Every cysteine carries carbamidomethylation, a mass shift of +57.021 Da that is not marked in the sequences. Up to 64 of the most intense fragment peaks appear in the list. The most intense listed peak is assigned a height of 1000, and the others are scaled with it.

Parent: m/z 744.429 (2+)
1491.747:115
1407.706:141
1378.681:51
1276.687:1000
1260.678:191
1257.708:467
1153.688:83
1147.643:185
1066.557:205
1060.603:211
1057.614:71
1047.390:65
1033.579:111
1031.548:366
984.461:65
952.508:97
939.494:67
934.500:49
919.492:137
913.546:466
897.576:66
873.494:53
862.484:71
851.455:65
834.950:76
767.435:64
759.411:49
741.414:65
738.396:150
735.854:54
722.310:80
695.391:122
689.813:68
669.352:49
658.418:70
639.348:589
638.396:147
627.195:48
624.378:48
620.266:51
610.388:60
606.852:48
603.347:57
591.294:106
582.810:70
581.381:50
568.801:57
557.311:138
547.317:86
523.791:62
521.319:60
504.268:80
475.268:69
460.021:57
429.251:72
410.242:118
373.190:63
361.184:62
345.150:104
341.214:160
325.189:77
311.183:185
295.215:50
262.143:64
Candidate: IVQSFPNVTLIEK (prob. 0.90)
Chemical formula: C69H114N16O20 | Calculated mass: 1486.8395 Da | Intensity explained: 22% | Bond coverage: 3 of 12 | From protein: Glycosyltransferase involved in cell wall bisynthesis (SAMN05444388_105264, A0A1M5P7H1) | Residues: 49-61 | Taxon: Flavobacterium johnsoniae | Observed mass: 1486.843 Da | Order taken from the database: I1-Q3, P6-K13
Ions assigned:
913.546  y8
1060.603  y9
1147.643  y10
341.214  b3
1257.708  y11-H2O
410.242  b4-H2O
557.311  b5-H2O

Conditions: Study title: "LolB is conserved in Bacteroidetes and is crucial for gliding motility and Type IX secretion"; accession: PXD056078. Species: Flavobacterium johnsoniae. Proteins were subjected to digestion with trypsin. Mass spectrometer used: timsTOF Pro.